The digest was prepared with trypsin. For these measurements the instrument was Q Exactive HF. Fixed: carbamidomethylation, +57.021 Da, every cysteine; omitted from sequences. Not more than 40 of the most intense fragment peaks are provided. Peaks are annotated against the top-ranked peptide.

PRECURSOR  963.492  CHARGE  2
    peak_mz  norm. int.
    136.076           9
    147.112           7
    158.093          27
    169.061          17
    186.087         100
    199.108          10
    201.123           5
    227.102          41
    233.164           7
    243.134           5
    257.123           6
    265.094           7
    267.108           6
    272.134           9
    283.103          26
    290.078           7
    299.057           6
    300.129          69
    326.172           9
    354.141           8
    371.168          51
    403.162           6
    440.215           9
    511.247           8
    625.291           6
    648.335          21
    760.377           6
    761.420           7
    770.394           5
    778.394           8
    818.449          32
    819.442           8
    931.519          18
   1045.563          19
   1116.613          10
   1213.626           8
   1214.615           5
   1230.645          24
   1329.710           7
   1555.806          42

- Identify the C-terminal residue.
  Lysine [K].

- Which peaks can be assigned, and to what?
  y(1) +K 147.112
y(5) 648.335
y(6) +L 761.420
y(7) +G 818.449
y(8) +L 931.519
y(9) +N 1045.563
y(10) +A 1116.613
y(11) +N 1230.645
y(12) +V 1329.710
y(14) +PE 1555.806
y(14)^2 778.394
b(2) +NA 186.087
b(3) +N 300.129
b(4) +A 371.168
y(11)-NH3 1213.626
b(2)-NH3 169.061
b(3)-NH3 283.103
b(4)-NH3 354.141
a(2) 158.093
a(3) 272.134
int. PE-CO 199.108
int. PE 227.102
int. EL 243.134
int. ANA 257.123
int. CE 290.078
int. PEV 326.172
int. LCE 403.162
int. PEVN 440.215
int. PEVNA 511.247
int. PEVNAN 625.291
y(7) M+1 819.442
y(11)-NH3 M+1 1214.615

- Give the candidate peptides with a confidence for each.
  1. NANAPEVNANLGLCELVK - 0.99

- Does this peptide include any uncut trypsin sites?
  None present.

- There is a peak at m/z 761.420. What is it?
  The identity of the m/z 761.420 peak is y(6): the last 6 residues (LCELVK), charge 1+.

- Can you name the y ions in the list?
  y1, y5, y6, y7, y8, y9, y10, y11, y12 and y14.

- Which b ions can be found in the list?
  b2, b3 and b4.